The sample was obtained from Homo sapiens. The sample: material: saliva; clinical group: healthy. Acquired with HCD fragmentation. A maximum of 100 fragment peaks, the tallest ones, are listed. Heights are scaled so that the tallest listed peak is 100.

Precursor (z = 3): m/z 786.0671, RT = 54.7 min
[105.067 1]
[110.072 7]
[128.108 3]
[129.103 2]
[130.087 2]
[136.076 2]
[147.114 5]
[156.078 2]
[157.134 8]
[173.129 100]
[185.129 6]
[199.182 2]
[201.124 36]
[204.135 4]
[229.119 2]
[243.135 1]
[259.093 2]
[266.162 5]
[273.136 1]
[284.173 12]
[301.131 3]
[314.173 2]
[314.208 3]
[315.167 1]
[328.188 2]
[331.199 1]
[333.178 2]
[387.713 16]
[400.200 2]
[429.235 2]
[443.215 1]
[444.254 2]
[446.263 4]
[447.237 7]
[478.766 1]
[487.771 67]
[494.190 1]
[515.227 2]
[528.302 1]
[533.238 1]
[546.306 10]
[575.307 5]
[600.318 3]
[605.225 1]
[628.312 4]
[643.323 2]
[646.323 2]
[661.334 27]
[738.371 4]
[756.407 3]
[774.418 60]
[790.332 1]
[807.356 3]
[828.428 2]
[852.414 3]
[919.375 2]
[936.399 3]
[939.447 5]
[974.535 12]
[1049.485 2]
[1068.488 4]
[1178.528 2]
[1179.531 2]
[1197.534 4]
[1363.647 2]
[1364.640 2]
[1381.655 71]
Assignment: [Acetyl]-ASYLDKVRALEESNYELEGK [99%]
Mods: acetylation on the N-terminus
Molecular formula: C103H162N26O37
Calculated monoisotopic mass: 2355.1594 Da
Mass error: +8.5 ppm
Matched intensity: 23%
Protein match: Keratin, type I cytoskeletal 10 (KRT10, P13645)
Location: 158-177
Protein's organism: Homo sapiens
Explained peaks:
1381.655	y(12)
939.447	y(8)
147.114	y(1)
575.307	y(5)
1197.534	y(10)
738.371	y(6)
446.263	y(4)
204.135	y(2)
1068.488	y(9)
852.414	y(7)
129.103	y(1)-18
429.235	y(4)-17
1364.640	y(12)-17
333.178	y(3)
130.087	y(1)-17
1363.647	y(12)-18
136.076	immonium Y
1179.531	y(10)-18
314.173	internal-ALE
443.215	internal-ALEE
494.190	internal-ESNY
315.167	y(3)-18